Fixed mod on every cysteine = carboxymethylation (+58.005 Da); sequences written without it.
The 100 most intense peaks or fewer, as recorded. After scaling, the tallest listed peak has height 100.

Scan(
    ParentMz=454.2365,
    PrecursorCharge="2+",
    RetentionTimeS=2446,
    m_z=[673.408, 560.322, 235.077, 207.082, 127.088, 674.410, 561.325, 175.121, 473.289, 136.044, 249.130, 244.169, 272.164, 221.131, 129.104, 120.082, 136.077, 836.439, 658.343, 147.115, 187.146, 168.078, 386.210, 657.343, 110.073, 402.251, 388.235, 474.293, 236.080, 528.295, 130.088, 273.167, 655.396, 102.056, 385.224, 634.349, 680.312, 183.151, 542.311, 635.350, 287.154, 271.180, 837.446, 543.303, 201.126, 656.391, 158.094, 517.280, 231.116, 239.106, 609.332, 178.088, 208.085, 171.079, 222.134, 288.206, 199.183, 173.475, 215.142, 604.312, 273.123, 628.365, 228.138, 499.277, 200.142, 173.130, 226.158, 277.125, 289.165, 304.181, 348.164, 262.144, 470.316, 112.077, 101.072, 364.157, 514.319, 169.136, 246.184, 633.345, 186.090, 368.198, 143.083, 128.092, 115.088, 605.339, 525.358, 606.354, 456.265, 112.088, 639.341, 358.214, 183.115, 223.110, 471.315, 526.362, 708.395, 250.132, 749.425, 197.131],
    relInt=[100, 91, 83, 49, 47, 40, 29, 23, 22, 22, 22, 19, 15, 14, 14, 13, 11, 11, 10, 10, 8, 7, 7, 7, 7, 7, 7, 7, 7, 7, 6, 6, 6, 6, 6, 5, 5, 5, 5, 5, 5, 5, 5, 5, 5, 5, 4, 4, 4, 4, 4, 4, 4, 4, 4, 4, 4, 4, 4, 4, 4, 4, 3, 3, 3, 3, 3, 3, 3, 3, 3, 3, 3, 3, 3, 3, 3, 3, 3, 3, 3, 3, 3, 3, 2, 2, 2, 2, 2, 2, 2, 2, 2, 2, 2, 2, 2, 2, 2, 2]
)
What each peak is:
- y1, 175.121
- y2, 288.206
- y3, 402.251
- y4, 473.289
- y5, 560.322
- y6, 673.408
- y7, 836.439
- b2, 235.077
- b3, 348.164
- y1-NH3, 158.094
- y2-NH3, 271.180
- y3-NH3, 385.224
- y4-NH3, 456.265
- y5-H2O, 542.311
- y6-H2O, 655.396
- a2, 207.082
- internal LS-CO, 173.130
- internal LS-H2O, 183.115
- internal AN, 186.090
- internal NI-CO, 200.142
- internal LS, 201.126
- internal NI, 228.138
- internal M(diox)L-CO, 249.130
- internal LSA, 272.164
- internal SAN, 273.123
- internal M(diox)L, 277.125
- internal M(diox)LS, 364.157
- internal LSAN, 386.210
- immonium R-NH3, 112.088
- a2 isotope, 208.085
- b2 isotope, 236.080
- internal M(diox)L-CO isotope, 250.132
- internal LSA isotope, 273.167
- y4 isotope, 474.293
- y5 isotope, 561.325
- y6 isotope, 674.410
- y7 isotope, 837.446
Putative IDs:
* AM(diox)LSANIR 0.90
Monoisotopic mass: 906.4593 Da
Precursor mass error: -0.9 ppm
Backbone bonds with an ion: 7 of 7

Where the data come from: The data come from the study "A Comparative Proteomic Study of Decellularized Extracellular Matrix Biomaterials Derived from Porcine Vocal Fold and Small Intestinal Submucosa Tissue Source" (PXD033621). Sample: Sus scrofa. The sample: material: small intestinal submucosa; treatment: decellularized (commercial). Protease for the digest: trypsin. The instrument in this experiment was Orbitrap Fusion.